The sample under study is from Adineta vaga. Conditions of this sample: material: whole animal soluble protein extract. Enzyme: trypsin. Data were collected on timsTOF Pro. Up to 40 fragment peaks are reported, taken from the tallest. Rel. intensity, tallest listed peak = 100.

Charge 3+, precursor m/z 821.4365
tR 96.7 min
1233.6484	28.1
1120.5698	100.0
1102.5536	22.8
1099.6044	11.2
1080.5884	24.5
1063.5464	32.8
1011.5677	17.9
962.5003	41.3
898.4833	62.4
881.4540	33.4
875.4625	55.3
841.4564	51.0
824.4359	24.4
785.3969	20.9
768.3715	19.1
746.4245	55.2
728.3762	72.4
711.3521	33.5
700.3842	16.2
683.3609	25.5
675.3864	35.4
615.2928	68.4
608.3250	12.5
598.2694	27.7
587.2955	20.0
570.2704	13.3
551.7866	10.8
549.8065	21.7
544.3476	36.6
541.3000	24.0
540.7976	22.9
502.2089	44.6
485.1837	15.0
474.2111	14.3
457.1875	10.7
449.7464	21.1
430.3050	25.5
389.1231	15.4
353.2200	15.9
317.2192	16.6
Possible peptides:
#1 IC(cam)NNLLLGISMIGTSEAMNLGIK	99%
Chemical formula: C105H184N28O33S3 | Bonds covered: 16 of 22 | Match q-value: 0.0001 | Observed mass: 2461.288 Da | Residues the ladder does not order: I1-N4, S10-M11, G21-K23
What each peak is: [(317.22, "y3"), (389.12, "internal C(cam)NN"), (430.31, "y4"), (474.21, "a4"), (485.18, "b4-NH3"), (502.21, "b4"), (544.35, "y5"), (551.79, "y11-H2O^2"), (587.30, "a5"), (598.27, "b5-NH3"), (608.33, "y12-H2O^2"), (615.29, "b5"), (675.39, "y6"), (700.38, "a6"), (711.35, "b6-NH3"), (728.38, "b6"), (746.42, "y7"), (824.44, "b7-NH3"), (841.46, "b7"), (875.46, "y8"), (881.45, "b8-NH3"), (898.48, "b8"), (962.50, "y9"), (1011.57, "b9"), (1063.55, "y10"), (1080.59, "b10-H2O"), (1102.55, "y11-H2O"), (1120.57, "y11"), (1233.65, "y12")]